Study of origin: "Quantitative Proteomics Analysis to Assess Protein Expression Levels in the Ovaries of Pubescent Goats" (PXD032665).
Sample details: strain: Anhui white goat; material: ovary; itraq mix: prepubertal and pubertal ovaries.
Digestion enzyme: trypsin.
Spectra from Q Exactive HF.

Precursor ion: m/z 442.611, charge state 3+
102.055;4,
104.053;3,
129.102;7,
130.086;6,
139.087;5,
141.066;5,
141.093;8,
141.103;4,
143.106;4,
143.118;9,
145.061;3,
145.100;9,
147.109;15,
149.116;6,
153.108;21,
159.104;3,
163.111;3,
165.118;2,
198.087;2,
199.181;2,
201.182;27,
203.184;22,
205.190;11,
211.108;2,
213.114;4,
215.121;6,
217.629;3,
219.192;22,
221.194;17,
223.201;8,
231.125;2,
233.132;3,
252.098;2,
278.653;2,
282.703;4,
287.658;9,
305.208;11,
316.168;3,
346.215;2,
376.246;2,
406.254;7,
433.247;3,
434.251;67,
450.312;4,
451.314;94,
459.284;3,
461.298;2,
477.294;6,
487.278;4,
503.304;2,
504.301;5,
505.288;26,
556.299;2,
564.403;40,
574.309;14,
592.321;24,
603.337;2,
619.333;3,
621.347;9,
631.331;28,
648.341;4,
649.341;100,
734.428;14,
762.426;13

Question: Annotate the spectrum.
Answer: y1 451.314, y2 564.403, y2(2+) 282.703, b1 434.251, b2 505.288, b3 592.321, b4 649.341, b5 762.426, b2-H2O 487.278, b3-H2O 574.309, b4-H2O 631.331, a1 406.254, a2 477.294, a4 621.347, a5 734.428, int SG 145.061, E immonium 102.055, whole tag 305.208

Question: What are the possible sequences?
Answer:
  [iTRAQ8plex]-EASGILK[iTRAQ8plex]	99%

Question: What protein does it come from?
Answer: CASK interacting protein 2 (A0A8C2XYC7), residues 260 to 266; the same sequence is also encoded elsewhere (other genes: 3).

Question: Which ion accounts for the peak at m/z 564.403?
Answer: m/z 564.403 is identified as y2, representing the last 2 residues (LK), charge 1+.

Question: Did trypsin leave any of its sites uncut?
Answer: None.